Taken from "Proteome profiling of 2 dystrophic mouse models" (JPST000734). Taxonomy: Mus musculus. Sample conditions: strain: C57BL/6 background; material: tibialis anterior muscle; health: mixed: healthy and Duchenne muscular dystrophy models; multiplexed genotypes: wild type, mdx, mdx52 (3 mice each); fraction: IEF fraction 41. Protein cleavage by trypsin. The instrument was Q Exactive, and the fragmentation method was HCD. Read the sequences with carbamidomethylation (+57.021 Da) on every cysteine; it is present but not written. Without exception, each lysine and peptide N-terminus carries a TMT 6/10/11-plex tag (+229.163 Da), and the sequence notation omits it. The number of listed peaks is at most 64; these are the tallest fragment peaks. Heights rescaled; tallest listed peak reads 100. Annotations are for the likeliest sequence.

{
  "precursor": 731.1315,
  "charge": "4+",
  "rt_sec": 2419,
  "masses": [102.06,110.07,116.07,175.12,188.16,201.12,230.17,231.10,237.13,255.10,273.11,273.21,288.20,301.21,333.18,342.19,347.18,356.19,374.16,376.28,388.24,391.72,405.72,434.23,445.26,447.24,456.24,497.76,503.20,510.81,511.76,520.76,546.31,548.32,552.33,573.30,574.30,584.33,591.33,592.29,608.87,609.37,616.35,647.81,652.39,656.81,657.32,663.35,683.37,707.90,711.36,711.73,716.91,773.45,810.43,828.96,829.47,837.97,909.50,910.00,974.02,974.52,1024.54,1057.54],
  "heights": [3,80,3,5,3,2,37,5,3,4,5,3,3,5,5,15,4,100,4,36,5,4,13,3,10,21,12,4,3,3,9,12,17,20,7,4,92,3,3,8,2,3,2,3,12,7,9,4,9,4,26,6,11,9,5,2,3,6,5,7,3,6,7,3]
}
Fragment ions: y(1) +K = 376.28 | y(3) +GD = 548.32 | y(4) +D = 663.35 | y(5)^2 +K = 510.81 | y(6)^2 +M(ox) = 584.33 | b(1) +A = 301.21 | b(2) +S = 388.24 | b(3) +G = 445.26 | b(4) +E = 574.30 | b(5) +H = 711.36 | b(5)^2 = 356.19 | b(6) +V = 810.43 | b(6)^2 = 405.72 | b(7)^2 +T = 456.24 | b(8)^2 +E = 520.76 | b(9)^2 +E(me) = 592.29 | b(10)^2 +E = 656.81 | y(6)-CH4SO^2 = 552.33 | b(5)-H2O^2 = 347.18 | b(7)-H2O^2 = 447.24 | b(8)-H2O^2 = 511.76 | b(10)-H2O^2 = 647.81 | a(1) = 273.21 | a(4) = 546.31 | a(5) = 683.37 | int. VT = 201.12 | int. TE = 231.10 | int. HV = 237.13 | int. EE(me)-H2O = 255.10 | int. EE(me) = 273.11 | int. TEE(me) = 374.16 | int. TEE(me)E = 503.20 | immonium E = 102.06 | immonium H = 110.07 | tag ion = 230.17 | b(10)^2 M+1 = 657.32
ID: ASGEHVTEE(me)EIESLM(ox)KDGDK
Conf.: fair, 75%
Other candidates: ASGEHVTEEE(me)IESLM(ox)KDGDK (speculative, 5%); ASGEHVTE(me)EEIESLM(ox)KDGDK (speculative, 5%)
The fragments leave the site open.
Protein: Troponin C, skeletal muscle (Tnnc2, P20801)
Location: 122-141
Species: Mus musculus